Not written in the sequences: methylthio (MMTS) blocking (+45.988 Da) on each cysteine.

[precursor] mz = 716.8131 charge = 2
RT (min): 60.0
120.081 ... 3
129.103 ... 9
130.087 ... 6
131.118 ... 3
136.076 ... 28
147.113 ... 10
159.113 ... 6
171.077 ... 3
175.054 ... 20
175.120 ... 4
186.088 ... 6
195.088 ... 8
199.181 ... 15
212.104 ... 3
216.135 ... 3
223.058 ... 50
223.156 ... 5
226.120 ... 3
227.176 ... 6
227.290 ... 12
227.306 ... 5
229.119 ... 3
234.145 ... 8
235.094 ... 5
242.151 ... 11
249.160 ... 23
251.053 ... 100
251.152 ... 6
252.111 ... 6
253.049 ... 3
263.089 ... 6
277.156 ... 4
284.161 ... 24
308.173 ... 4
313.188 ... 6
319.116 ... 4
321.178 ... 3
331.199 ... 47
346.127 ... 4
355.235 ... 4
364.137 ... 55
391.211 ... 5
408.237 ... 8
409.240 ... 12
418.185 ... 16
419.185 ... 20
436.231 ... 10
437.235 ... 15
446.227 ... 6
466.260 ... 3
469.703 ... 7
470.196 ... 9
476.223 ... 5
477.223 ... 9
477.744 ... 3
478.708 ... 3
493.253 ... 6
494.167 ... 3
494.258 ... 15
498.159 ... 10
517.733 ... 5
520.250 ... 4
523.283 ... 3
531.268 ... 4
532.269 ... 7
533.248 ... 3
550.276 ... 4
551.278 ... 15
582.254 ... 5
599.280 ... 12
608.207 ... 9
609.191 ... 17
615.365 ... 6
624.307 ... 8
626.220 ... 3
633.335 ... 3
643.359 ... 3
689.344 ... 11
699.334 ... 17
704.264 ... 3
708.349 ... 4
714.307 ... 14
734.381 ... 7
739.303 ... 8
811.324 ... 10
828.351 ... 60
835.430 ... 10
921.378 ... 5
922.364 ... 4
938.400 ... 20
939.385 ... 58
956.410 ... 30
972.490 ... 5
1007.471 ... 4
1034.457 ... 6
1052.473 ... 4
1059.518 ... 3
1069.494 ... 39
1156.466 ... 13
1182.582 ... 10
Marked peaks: y1+ +K = 147.113; y2+ +S = 234.145; y3+ +P = 331.199; y4+ +D = 446.227; y5+ +H[Oxidation] = 599.280; y6+ +D = 714.307; y7+ +N = 828.351; y8+ +Q = 956.410; y8++ = 478.708; y9+ +L = 1069.494; y10+ +L = 1182.582; b2+ +TC = 251.053; b3+ +L = 364.137; b4+ +L = 477.223; y1-H2O+ = 129.103; y1-NH3+ = 130.087; y2-H2O+ = 216.135; y3-H2O+ = 313.188; y5-NH3+ = 582.254; y7-NH3+ = 811.324; y8-H2O+ = 938.400; y8-NH3+ = 939.385; y8-H2O++ = 469.703; y8-NH3++ = 470.196; y9-NH3+ = 1052.473; b3-H2O+ = 346.127; a2+ = 223.058; int. LL-CO = 199.181; int. LL = 227.176; int. CL-CO = 235.094; int. LQ = 242.151; int. CL = 263.089; int. LLQ = 355.235; int. NDH[Oxidation]D = 498.159
Putative IDs:
1. TCLLQNDH[Oxidation]DPSK: fairly confident
PTMs: oxidation on H8 | Molecular formula: C57H93N17O22S2 | Precursor error: -0.4 ppm | Bonds covered: 10 of 11 | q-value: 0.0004 | Measured neutral mass: 1431.612 Da

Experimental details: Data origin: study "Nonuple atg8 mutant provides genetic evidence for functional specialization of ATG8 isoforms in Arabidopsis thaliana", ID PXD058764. The sample comes from Arabidopsis thaliana. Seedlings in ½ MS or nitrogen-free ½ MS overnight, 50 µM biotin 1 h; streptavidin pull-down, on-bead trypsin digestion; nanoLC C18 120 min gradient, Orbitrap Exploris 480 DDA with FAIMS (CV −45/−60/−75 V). Experimental condition: strain: Col-0; material: seedlings, 7-day-old; extract: streptavidin pull-down of biotinylated proteins, on-bead trypsin digest. Digestion: trypsin. Precursors were fragmented using HCD; instrument: Orbitrap Exploris 480.